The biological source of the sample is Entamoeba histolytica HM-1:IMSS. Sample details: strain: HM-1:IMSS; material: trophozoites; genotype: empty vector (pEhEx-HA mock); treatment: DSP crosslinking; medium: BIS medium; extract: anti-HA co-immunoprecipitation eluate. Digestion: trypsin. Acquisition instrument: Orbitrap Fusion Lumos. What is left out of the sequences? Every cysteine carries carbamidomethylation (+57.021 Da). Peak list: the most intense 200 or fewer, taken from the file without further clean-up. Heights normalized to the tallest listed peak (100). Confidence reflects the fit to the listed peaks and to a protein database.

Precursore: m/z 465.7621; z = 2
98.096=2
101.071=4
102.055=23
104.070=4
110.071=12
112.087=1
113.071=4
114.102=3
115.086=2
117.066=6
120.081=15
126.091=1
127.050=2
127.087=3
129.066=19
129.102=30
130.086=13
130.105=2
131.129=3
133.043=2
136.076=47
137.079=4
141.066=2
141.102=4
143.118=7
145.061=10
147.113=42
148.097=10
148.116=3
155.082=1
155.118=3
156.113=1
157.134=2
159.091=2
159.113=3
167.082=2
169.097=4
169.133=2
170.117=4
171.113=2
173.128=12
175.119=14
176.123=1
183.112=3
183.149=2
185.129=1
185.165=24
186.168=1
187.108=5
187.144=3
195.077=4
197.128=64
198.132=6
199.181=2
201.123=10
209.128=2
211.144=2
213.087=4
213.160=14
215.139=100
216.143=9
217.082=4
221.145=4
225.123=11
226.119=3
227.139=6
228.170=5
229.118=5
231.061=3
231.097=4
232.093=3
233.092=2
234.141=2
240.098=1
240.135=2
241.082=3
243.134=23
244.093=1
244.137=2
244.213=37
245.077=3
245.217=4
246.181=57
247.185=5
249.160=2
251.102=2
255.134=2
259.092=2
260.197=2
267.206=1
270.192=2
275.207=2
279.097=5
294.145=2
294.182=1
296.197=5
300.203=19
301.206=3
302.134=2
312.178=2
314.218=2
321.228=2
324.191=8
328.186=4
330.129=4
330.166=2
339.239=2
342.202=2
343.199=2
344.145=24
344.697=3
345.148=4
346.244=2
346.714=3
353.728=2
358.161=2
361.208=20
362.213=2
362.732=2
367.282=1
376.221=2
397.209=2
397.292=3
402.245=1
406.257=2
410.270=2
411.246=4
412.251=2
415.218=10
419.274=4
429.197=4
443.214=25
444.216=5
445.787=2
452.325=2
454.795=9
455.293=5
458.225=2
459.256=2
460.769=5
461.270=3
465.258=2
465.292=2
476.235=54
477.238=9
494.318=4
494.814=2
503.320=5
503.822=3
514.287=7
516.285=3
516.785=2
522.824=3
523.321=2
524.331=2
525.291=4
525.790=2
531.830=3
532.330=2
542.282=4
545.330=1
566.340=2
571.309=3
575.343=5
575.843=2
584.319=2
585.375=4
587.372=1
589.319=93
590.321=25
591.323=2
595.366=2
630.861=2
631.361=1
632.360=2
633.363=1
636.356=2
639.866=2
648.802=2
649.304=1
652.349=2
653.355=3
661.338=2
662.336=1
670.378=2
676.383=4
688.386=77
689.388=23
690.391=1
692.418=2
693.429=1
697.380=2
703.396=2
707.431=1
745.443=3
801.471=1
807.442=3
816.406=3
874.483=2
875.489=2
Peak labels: y1 = 147.113, y2 = 246.181, y3 = 361.208, y4 = 476.235, y5 = 589.319, y6 = 688.386, y6²⁺ = 344.697, y7 = 801.471, b2 = 243.134, b3 = 342.202, y1-H2O = 129.102, y1-NH3 = 130.086, y2-H2O = 228.170, y3-H2O = 343.199, y4-H2O = 458.225, y5-H2O = 571.309, y6-H2O = 670.378, b2-H2O = 225.123, b3-H2O = 324.191, a1 = 102.055, a2 = 215.139, IV-CO internal = 185.165, LD-CO internal = 201.123, IV internal = 213.160, LD internal = 229.118, DD internal = 231.061, VLD internal = 328.186, DDV internal = 330.129, LDD internal = 344.145, VLDD internal = 443.214, y1-H2O M+1 = 130.105, y1 M+1 = 148.116, IV-CO internal M+1 = 186.168, a2 M+1 = 216.143, b2 M+1 = 244.137, y2 M+1 = 247.185, LDD internal M+1 = 345.148, y3 M+1 = 362.213, VLDD internal M+1 = 444.216, y4 M+1 = 477.238, y5 M+1 = 590.321, y5 M+2 = 591.323, y6 M+1 = 689.388, y6 M+2 = 690.391
First choice: EIVLDDVK
Match confidence: very strong
Other contenders: none
Modifications: none
Elemental formula: C41H71N9O15
Calculated mass: 929.5070 Da
Error: +2.9 ppm
Share of listed intensity explained: 54%
Backbone bonds with an ion: 7 of 7
Organism: Entamoeba histolytica
Observed mass: 929.510 Da
Stretches of unproven order: none